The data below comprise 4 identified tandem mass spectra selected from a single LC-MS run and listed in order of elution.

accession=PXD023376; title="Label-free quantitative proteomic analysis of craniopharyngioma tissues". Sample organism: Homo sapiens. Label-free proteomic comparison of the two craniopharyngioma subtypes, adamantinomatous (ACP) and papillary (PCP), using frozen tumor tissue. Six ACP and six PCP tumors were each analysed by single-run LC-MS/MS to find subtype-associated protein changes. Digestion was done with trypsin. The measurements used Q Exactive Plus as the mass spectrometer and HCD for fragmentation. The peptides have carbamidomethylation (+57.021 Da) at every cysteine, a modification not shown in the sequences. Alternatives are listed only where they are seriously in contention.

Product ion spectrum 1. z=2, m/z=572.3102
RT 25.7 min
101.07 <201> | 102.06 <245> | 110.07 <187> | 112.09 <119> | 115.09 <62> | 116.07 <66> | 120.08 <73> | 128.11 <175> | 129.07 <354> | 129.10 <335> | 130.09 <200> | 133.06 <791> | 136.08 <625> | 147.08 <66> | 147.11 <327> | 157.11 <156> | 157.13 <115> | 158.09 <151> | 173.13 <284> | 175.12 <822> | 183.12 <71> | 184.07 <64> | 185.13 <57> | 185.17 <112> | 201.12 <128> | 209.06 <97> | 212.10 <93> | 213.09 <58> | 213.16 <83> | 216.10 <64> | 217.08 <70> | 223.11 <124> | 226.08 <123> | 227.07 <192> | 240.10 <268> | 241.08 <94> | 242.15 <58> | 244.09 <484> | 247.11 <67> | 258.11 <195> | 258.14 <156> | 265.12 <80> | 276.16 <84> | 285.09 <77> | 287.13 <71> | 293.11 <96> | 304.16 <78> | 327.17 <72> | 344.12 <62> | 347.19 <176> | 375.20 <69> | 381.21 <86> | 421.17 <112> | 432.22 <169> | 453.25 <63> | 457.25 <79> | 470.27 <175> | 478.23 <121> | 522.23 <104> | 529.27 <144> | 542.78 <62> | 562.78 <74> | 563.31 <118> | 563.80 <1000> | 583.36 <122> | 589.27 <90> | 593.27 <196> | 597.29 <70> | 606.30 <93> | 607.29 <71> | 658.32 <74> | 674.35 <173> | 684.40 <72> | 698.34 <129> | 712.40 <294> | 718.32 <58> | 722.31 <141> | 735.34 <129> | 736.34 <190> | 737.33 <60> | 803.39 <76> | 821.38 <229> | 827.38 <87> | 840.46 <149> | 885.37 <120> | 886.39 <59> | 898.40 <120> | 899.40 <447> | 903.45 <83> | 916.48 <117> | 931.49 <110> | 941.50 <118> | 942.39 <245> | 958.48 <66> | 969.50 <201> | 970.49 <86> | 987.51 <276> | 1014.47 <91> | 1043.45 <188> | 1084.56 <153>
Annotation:
* 175.12 = y1
* 304.16 = y2
* 432.22 = y3
* 674.35 = y5
* 803.39 = y6
* 916.48 = y7
* 987.51 = y8
* 470.27 = b4
* 583.36 = b5
* 712.40 = b6
* 840.46 = b7
* 969.50 = b8
* 157.11 = y1-H2O
* 158.09 = y1-NH3
* 287.13 = y2-NH3
* 970.49 = y8-NH3
* 453.25 = b4-NH3
* 684.40 = a6
* 941.50 = a8
* 563.31 = precursor-H2O(2+)
* 563.80 = precursor-NH3(2+)
* 101.07 = imm Q
* 102.06 = imm E
* 112.09 = imm R-NH3
Candidate: RALELEQER
Conf.: 99%
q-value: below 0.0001
Measured neutral mass: 1142.606 Da
Further peaks fit a co-eluting peptide: DQYEQMAEK (2+), giving y1 147.11, b2 244.09, y2 276.16, y3 347.19, y4 478.23, y6 735.34, y7 898.40

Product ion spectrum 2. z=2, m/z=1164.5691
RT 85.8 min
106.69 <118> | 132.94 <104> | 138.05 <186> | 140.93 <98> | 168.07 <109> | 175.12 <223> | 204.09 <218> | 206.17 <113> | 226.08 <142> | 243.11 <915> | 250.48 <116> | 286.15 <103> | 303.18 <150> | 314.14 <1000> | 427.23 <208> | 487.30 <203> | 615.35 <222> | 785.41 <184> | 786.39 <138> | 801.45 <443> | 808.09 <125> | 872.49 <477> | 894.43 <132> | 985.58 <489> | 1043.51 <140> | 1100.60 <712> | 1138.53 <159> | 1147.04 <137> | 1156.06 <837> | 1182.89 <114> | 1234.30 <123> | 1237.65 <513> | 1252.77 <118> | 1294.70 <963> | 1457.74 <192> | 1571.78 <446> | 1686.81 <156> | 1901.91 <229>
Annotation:
* 175.12 = y1
* 303.18 = y2
* 487.30 = y4
* 615.35 = y5
* 801.45 = y7
* 872.49 = y8
* 985.58 = y9
* 1100.60 = y10
* 1237.65 = y11
* 1294.70 = y12
* 1457.74 = y13
* 1571.78 = y14
* 786.39 = y14(2+)
* 1686.81 = y15
* 894.43 = y16(2+)
* 1901.91 = y17
* 1043.51 = y19(2+)
* 243.11 = b2
* 314.14 = b3
* 427.23 = b4
* 226.08 = b2-NH3
* 286.15 = a3
* 1156.06 = precursor-NH3(2+)
Candidate: NQALNTDNYGHDLASVQALQR
Conf.: 99%
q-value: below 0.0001
Measured neutral mass: 2327.124 Da

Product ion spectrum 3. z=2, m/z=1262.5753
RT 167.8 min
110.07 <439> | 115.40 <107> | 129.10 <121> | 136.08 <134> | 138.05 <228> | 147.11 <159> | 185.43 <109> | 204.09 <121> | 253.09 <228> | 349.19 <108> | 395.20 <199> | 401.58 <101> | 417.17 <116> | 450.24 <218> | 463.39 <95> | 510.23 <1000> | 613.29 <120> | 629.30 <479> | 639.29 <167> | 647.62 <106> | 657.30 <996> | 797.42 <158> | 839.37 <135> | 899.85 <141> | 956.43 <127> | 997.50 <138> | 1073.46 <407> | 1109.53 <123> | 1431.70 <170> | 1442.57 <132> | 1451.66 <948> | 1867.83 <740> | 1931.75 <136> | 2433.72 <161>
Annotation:
* 147.11 = y1
* 349.19 = y3
* 450.24 = y4
* 613.29 = y5
* 797.42 = y7
* 997.50 = y9
* 1867.83 = y17
* 395.20 = b4
* 510.23 = b5
* 657.30 = b6
* 1073.46 = b10
* 956.43 = b18(2+)
* 129.10 = y1-H2O
* 639.29 = b6-H2O
* 629.30 = a6
* 253.09 = int(HD)
* 110.07 = imm H
* 136.08 = imm Y
Candidate: GSIHDFPGFDPNQDAEALYTAMK
Conf.: 90%
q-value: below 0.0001
Measured neutral mass: 2523.136 Da

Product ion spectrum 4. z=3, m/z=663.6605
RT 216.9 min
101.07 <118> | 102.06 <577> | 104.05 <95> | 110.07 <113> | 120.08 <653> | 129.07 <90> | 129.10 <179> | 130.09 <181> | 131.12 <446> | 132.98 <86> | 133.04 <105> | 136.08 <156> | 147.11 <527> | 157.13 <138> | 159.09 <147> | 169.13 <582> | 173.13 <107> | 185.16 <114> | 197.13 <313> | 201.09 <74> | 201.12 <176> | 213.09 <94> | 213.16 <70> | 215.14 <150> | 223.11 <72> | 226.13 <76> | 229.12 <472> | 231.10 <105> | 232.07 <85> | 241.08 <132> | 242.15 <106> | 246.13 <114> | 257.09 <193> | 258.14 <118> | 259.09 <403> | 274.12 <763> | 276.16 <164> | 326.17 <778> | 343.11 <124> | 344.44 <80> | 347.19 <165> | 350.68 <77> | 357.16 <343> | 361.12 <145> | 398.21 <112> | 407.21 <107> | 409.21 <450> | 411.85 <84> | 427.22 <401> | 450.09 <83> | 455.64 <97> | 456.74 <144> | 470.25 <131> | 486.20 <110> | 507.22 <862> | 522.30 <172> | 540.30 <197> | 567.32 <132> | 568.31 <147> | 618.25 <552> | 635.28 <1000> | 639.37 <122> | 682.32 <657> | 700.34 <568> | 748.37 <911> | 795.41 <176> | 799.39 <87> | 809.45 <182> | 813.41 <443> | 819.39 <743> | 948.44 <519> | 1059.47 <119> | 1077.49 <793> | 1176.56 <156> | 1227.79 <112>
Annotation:
* 147.11 = y1
* 276.16 = y2
* 347.19 = y3
* 507.22 = y4
* 635.28 = y5
* 748.37 = y6
* 819.39 = y7
* 948.44 = y8
* 1077.49 = y9
* 1176.56 = y10
* 274.12 = b2
* 470.25 = b4
* 700.34 = b6
* 813.41 = b7
* 129.10 = y1-H2O
* 130.09 = y1-NH3
* 258.14 = y2-H2O
* 618.25 = y5-NH3
* 1059.47 = y9-H2O
* 682.32 = b6-H2O
* 795.41 = b7-H2O
* 246.13 = a2
* 169.13 = int(PV-CO)
* 185.16 = int(LV-CO)
* 197.13 = int(PV)
* 201.09 = int(EA)
* 201.12 = int(VE-CO)
* 213.09 = int(ET-H2O)
* 213.16 = int(LV)
* 215.14 = int(TL)
* 229.12 = int(VE)
* 231.10 = int(ET)
* 232.07 = int(CA)
* 241.08 = int(EE-H2O)
* 242.15 = int(IQ)
* 259.09 = int(EE)
* 326.17 = int(PVE)
* 357.16 = int(CPV)
* 361.12 = int(CAE)
* 427.22 = int(PVET)
* 486.20 = int(CPVE)
* 540.30 = int(PVETL)
* 639.37 = int(PVETLV)
* 101.07 = imm Q
* 102.06 = imm E
* 133.04 = imm C(cam)
Candidate: ICPVETLVEEAIQCAEK
Conf.: 99%
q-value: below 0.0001
Measured neutral mass: 1987.960 Da